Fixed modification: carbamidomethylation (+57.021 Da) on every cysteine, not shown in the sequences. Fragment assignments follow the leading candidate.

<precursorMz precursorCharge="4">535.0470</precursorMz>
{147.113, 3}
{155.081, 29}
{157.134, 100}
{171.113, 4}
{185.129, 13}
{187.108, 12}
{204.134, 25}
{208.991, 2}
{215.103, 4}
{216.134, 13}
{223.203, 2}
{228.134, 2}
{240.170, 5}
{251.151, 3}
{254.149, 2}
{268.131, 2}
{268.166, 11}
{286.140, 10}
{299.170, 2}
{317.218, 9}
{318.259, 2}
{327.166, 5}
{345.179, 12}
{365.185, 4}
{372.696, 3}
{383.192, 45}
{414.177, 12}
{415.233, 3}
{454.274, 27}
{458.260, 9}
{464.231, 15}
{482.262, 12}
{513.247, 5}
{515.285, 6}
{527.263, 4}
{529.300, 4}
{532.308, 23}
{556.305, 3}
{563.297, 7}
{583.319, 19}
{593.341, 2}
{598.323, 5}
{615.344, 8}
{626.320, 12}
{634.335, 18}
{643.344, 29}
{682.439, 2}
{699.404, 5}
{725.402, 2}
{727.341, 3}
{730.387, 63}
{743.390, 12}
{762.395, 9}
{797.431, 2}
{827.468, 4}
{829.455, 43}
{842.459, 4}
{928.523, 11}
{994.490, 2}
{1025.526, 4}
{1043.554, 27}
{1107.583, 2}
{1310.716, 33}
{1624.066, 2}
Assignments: 147.113: y1 | 204.134: y2 | 317.218: y3 | 454.274: y4 | 583.319: y5 | 730.387: y6 | 829.455: y7 | 415.233: y7++ | 928.523: y8 | 1043.554: y9 | 1310.716: y12 | 185.129: b2 | 529.300: b5 | 699.404: b7 | 827.468: b8 | 842.459: b16++ | 187.108: y2-NH3 | 598.323: y11-H2O++ | 254.149: b3-H2O | 482.262: b10-H2O++ | 157.134: a2 | 155.081: PG internal | 171.113: LG internal | 215.103: DV internal | 216.134: SK internal | 251.151: HI internal | 268.166: PGI internal | 286.140: GID internal | 299.170: LGQ internal | 327.166: SKE-H2O internal | 345.179: SKE internal | 383.192: PGID internal | 414.177: FEH internal | 458.260: ISKE internal | 513.247: VFEH internal | 527.263: FEHI internal
Plausible peptides: {"AISKELGQPGIDVVFEHIGK": "99%"}
PTMs: none; Elemental formula: C97H157N25O29; Share of listed intensity explained: 76%; Bonds covered: 13 of 19; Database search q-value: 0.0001; Organism: Nitrososphaera viennensis; Measured neutral mass: 2136.159 Da

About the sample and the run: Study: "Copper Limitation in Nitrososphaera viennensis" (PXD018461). The sample comes from Nitrososphaera viennensis EN76. Conditions of this sample: strain: EN76; material: cells; treatment: copper limitation (TETA chelator); time: 13 days; extract: TRIzol protein extract. enzyme=trypsin. Run on Q Exactive Plus. The peak lists were processed by MaxQuant, which moves fragments of known charge to their 1+ m/z.